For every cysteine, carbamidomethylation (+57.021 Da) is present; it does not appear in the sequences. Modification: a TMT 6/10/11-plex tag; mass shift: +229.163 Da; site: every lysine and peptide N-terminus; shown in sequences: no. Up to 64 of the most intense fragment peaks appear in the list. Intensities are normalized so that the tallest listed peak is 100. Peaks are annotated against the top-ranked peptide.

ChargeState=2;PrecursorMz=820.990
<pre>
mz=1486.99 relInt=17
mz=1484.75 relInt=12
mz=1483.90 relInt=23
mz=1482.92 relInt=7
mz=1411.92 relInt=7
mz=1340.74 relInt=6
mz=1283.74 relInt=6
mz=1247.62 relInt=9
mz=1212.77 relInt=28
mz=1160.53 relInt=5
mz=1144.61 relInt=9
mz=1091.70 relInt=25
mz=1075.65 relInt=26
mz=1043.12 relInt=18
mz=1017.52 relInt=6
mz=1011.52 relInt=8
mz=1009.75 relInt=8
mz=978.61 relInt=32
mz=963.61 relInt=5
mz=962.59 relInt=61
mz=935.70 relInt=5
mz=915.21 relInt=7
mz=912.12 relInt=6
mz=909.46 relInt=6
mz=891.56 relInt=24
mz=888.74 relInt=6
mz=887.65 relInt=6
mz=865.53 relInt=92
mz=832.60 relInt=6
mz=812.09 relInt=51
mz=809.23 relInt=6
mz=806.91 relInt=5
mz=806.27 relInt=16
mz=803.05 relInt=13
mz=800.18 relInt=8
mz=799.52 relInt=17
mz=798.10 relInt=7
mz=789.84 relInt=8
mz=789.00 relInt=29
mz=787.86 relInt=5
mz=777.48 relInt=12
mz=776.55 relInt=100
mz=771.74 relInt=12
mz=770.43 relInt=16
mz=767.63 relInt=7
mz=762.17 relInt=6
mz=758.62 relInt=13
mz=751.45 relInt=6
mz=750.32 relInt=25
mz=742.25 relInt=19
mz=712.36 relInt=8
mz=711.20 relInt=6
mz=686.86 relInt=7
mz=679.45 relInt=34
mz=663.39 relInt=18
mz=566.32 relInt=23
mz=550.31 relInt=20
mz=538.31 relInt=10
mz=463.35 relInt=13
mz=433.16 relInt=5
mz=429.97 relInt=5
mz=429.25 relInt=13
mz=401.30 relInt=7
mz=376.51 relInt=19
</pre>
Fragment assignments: 463.35 [y(2)+ +SK], 550.31 [y(3)+ +S], 663.39 [y(4)+ +L], 776.55 [y(5)+ +I], 891.56 [y(6)+ +D], 962.59 [y(7)+ +A], 1075.65 [y(8)+ +L], 1212.77 [y(9)+ +H], 1340.74 [y(10)+ +Q], 429.25 [b(2)+ +AQ], 566.32 [b(3)+ +H], 679.45 [b(4)+ +L], 865.53 [b(6)+ +AD], 978.61 [b(7)+ +I], 1091.70 [b(8)+ +L], 758.62 [y(5)-H2O+], 401.30 [a(2)+], 538.31 [a(3)+], 812.09 [precursor-H2O++], 777.48 [y(5)+ isotope], 963.61 [y(7)+ isotope]
ID: AQHLADILSSK
Certainty: very high, 99%
Molecular formula: C67[13C]8H127N17[15N]2O21 | Bonds covered: 9 of 10 | Observed mass: 1639.965 Da | Stretches of unproven order: S10-K11

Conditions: Sampled organism(s): Homo sapiens. Recorded for this sample: fraction: 2. Digestion of the proteins employed trypsin. MS2 spectra: CID, acquired on Orbitrap Fusion Lumos. Expect fragment mass errors of up to 0.5 m/z.